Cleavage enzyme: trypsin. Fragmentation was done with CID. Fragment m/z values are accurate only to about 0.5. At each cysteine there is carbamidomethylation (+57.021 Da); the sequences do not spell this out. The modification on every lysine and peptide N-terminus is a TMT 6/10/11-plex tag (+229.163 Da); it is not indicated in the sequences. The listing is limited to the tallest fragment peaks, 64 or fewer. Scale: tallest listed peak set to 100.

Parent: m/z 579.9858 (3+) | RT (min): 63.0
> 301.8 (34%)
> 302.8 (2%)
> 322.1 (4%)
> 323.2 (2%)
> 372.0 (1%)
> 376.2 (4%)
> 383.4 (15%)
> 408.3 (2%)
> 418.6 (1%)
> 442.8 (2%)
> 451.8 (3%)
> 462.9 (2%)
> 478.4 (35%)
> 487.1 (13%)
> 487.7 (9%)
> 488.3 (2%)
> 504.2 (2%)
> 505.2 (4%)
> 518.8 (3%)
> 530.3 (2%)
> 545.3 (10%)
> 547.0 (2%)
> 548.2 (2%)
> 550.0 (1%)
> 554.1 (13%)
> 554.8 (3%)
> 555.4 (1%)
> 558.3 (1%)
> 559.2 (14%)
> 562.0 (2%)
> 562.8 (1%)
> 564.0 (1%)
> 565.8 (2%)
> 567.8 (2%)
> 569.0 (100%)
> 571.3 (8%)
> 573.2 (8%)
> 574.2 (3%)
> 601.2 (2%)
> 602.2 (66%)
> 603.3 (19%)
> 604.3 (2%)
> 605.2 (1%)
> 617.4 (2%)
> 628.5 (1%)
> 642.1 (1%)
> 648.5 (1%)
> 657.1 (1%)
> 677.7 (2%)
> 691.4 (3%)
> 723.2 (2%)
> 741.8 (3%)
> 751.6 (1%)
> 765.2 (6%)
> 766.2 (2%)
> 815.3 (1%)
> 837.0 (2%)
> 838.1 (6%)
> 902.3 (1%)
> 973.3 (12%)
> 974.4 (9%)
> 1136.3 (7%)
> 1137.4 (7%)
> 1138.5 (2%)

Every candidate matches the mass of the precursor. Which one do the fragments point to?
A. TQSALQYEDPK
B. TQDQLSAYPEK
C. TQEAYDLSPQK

The answer is B, TQDQLSAYPEK. In terms of matched b and y ions, the counts are 3 for A, 13 for B and 4 for C.

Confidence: 99%
Ion assignments: 376.2 [y1] | 505.2 [y2] | 602.2 [y3] | 301.8 [y3++] | 765.2 [y4] | 383.4 [y4++] | 518.8 [y7++] | 815.3 [b5] | 902.3 [b6] | 451.8 [b6++] | 973.3 [b7] | 487.7 [b7++] | 1136.3 [b8] | 569.0 [b8++] | 617.4 [b9++] | 478.4 [b7-H2O++] | 603.3 [y3 M+1] | 766.2 [y4 M+1] | 974.4 [b7 M+1]